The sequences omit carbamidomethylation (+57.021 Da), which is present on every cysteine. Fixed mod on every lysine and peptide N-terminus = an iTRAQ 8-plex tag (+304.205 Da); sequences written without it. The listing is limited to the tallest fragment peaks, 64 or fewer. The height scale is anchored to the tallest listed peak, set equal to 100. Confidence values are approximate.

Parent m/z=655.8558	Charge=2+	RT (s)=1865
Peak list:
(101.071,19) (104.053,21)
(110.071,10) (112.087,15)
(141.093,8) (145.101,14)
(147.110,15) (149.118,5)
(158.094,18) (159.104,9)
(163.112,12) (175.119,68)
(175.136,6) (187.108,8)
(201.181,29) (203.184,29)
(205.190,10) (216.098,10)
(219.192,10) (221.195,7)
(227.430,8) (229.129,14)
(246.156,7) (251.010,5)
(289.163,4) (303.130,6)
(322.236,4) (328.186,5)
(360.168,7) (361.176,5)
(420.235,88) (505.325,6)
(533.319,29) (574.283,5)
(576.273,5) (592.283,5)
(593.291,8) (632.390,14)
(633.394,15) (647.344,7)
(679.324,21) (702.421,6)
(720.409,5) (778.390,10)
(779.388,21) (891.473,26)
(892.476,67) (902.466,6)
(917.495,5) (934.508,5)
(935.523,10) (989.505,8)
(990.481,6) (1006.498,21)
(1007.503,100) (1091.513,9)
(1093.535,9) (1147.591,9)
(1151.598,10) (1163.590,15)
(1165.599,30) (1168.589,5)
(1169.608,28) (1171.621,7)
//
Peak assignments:
m/z 175.12: y1
m/z 246.16: y2
m/z 592.28: y5
m/z 679.32: y6
m/z 778.39: y7
m/z 891.47: y8
m/z 420.24: b1
m/z 533.32: b2
m/z 632.39: b3
m/z 934.51: b6
m/z 158.09: y1-NH3
m/z 229.13: y2-NH3
m/z 360.17: y3-NH3
m/z 574.28: y5-H2O
m/z 917.50: b6-NH3
m/z 505.33: a2
m/z 647.34: precursor-NH3(2+)
m/z 303.13: internal SSQ
m/z 101.07: imm Q
m/z 104.05: imm M
m/z 112.09: imm R-NH3
Peptide: DLVSSQMAR (confidence 99%)
Chemical formula: C47[13C]7H95N16[15N]O18S | Calculated mass: 1309.6967 Da | Precursor mass error: +0.3 ppm | Matched intensity: 39% | Bond coverage: 7 of 8 | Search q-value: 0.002 | From protein: Perilipin-4 (PLIN4, A0A452E3E5) | Position in protein: 69-77

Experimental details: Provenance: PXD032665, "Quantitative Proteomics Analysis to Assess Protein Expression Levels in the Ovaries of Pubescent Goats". Sample source (organism): Capra hircus. Sample details: strain: Anhui white goat; material: ovary; itraq mix: prepubertal and pubertal ovaries. Peptides were generated by digestion with trypsin. Run on Q Exactive HF.